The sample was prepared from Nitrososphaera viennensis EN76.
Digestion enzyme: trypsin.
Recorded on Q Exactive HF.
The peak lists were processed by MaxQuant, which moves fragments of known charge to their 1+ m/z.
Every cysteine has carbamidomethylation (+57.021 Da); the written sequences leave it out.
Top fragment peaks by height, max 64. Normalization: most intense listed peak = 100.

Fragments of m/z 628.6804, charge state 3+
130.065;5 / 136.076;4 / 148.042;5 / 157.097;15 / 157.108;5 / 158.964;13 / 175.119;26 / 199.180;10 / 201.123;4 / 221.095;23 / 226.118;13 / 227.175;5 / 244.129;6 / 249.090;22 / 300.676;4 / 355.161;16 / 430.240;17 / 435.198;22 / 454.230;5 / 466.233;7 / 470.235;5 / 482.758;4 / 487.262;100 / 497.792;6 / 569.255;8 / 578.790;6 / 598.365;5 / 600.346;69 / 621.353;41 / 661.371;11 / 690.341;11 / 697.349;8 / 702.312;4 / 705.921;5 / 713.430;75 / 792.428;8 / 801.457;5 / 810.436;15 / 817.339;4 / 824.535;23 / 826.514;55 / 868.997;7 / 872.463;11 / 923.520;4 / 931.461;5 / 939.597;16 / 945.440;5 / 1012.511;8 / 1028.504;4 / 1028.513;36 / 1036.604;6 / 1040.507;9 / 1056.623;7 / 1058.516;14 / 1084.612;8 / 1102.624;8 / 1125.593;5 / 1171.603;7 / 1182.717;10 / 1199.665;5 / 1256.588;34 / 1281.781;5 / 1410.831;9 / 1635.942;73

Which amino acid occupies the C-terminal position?
Arginine (R)

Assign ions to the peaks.
y1-H2O at 157.108, y1 at 175.119, internal II-CO at 199.180, a2 at 221.095, internal PQ at 226.118, internal II at 227.175, internal DK at 244.129, b2 at 249.090, y6++ at 300.676, internal PQE at 355.161, y4 at 430.240, internal PQEV at 454.230, y5-NH3 at 470.235, y5 at 487.262, internal PQEVD at 569.255, y6 at 600.346, internal PQEVDK at 697.349, b6 at 702.312, y13++ at 705.921, y7 at 713.430, b7 at 817.339, y8 at 826.514, y16++ at 868.997, y9 at 939.597, b8 at 945.440, b9-H2O at 1040.507, b9 at 1058.516, b10 at 1171.603, y11 at 1182.717, y12 at 1281.781, y13 at 1410.831, y15 at 1635.942

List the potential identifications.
{"M[+15.9949]TPQEVDKIILIGGPTR": "99%"}

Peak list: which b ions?
b2, b6, b7, b8, b9 and b10.